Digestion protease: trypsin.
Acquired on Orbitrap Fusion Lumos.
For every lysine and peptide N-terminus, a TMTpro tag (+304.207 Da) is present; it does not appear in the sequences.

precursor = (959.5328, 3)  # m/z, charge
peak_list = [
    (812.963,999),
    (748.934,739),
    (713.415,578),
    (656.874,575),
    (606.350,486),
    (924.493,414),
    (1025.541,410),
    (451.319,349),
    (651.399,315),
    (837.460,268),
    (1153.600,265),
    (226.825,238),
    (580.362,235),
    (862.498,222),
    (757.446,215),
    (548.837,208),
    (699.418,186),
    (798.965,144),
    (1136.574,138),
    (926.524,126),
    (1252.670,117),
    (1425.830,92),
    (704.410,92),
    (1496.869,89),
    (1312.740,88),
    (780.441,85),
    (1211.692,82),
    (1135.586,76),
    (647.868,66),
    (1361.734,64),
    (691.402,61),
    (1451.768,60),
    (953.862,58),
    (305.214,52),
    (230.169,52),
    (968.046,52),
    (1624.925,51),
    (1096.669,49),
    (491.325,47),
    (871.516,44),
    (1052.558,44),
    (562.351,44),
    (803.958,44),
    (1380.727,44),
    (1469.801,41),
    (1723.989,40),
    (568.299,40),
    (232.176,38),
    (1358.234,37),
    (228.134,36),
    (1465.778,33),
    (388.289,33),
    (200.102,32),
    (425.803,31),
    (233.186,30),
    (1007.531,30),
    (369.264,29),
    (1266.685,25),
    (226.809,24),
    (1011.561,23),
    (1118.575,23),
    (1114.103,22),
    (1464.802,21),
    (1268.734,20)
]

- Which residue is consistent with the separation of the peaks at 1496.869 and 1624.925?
  The gap is 128.056, which matches glutamine (Q), residue mass 128.059.

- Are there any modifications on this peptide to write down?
  No.

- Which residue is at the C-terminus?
  K = lysine.

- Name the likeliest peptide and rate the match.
  KLMDDTIAQVQTSGEAEK
Probability correct: 0.99

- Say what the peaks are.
  200.10 is internal AQ, 228.13 is internal QV, 305.21 is intact tag, 369.26 is b_1²⁺, 425.80 is b_2²⁺, 451.32 is y_1, 491.33 is b_3²⁺, 548.84 is b_4²⁺, 562.35 is y_2-H2O, 568.30 is y_8-H2O²⁺, 580.36 is y_2, 606.35 is b_5²⁺, 647.87 is b_6-H2O²⁺, 651.40 is y_3, 656.87 is b_6²⁺, 704.41 is b_7-H2O²⁺, 713.42 is b_7²⁺, 748.93 is b_8²⁺, 780.44 is y_4, 803.96 is b_9-H2O²⁺, 812.96 is b_9²⁺, 837.46 is y_5, 862.50 is b_10²⁺, 924.49 is y_6, 926.52 is b_11²⁺, 953.86 is parent-NH3³⁺, 968.05 is b_12-H2O²⁺, 1007.53 is y_7-H2O, 1011.56 is b_13-H2O²⁺, 1025.54 is y_7, 1096.67 is b_4, 1135.59 is y_8-H2O, 1136.57 is y_8-NH3, 1153.60 is y_8, 1211.69 is b_5, 1252.67 is y_9, 1312.74 is b_6, 1380.73 is y_10, 1425.83 is b_7, 1451.77 is y_11, 1496.87 is b_8, 1624.93 is b_9, 1723.99 is b_10

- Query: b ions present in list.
  b1, b2, b3, b4, b5, b6, b7, b8, b9, b10 and b11.

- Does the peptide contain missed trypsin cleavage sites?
  1 (after K1).